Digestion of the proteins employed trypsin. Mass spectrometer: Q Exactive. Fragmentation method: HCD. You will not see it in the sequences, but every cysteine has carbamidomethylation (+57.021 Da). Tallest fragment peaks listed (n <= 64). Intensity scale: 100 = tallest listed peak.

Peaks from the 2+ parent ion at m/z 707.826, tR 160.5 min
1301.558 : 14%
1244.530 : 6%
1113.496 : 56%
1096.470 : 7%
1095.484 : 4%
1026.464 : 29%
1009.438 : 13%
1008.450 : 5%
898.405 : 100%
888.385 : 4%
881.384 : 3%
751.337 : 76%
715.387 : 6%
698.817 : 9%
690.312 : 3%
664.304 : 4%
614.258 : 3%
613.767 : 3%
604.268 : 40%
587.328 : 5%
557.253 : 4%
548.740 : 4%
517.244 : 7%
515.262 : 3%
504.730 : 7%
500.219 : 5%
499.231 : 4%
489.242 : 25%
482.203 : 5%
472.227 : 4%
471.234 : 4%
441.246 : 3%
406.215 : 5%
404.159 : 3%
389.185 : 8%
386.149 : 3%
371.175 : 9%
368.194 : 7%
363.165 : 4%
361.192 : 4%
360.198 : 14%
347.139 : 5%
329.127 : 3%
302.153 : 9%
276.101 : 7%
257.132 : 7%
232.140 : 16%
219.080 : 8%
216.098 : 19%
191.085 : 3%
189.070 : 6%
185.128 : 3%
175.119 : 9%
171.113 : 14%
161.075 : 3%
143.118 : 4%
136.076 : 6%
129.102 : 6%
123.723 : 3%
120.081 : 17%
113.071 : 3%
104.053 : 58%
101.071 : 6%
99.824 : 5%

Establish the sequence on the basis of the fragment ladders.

Precursor at m/z 707.826 and 2+, hence neutral mass 1413.637 Da.

y ladder, read from the C-terminal end, beginning with water plus a proton (19.018):
y1 175.119: +156.101 = R
y2 232.140: +57.021 = G
y3 360.198: +128.058 = Q
y4 489.242: +129.044 = E
y5 604.268: +115.026 = D
y6 751.337: +147.069 = F
y7 898.405: +147.068 = F
y8 1026.464: +128.059 = Q
y9 1113.496: +87.032 = S
y10 1244.530: +131.034 = M
y11 1301.558: +57.028 = G
End of the y ladder to MH+: 113.09 = L/I

From the N-terminus, the b series, with one proton (1.007) as its origin:
b2 171.113: +170.106 = a gap that could be A + V, or G + L/I
b3 302.153: +131.040 = M
b4 389.185: +87.032 = S
b5 517.244: +128.059 = Q

The peptide matched here is LGMSQFFDEQGR; its mass is calculated as 1413.635 Da. Caveat: nothing in these steps tells L from I.

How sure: near certain
Marked peaks: y7 = 898.405, y6 = 751.337, M immonium = 104.053, y9 = 1113.496, y5 = 604.268, y8 = 1026.464, y4 = 489.242, internal SQ = 216.098, F immonium = 120.081, y2 = 232.140, y3 = 360.198, y11 = 1301.558, b2 = 171.113, y8-NH3 = 1009.438, precursor-H2O^2 = 698.817, b3 = 302.153, y1 = 175.119, b4-H2O = 371.175, b4 = 389.185, internal MS = 219.080, y8-H2O^2 = 504.730, b5 = 517.244, internal GMS = 276.101, y9-NH3 = 1096.470, y10 = 1244.530, Q immonium = 101.071, internal GM = 189.070, internal MSQ = 347.139, y8-H2O = 1008.450, b5-NH3 = 500.219, a2 = 143.118, y4-H2O = 471.234, y9-H2O = 1095.484, internal SQF = 363.165, y9^2 = 557.253, y9-NH3^2 = 548.740, b5-H2O = 499.231, a4 = 361.192, y10-NH3^2 = 614.258, y10-H2O^2 = 613.767, internal GM-CO = 161.075, internal MS-CO = 191.085, internal MSQ-H2O = 329.127, internal GMSQ = 404.159, y7-NH3 = 881.384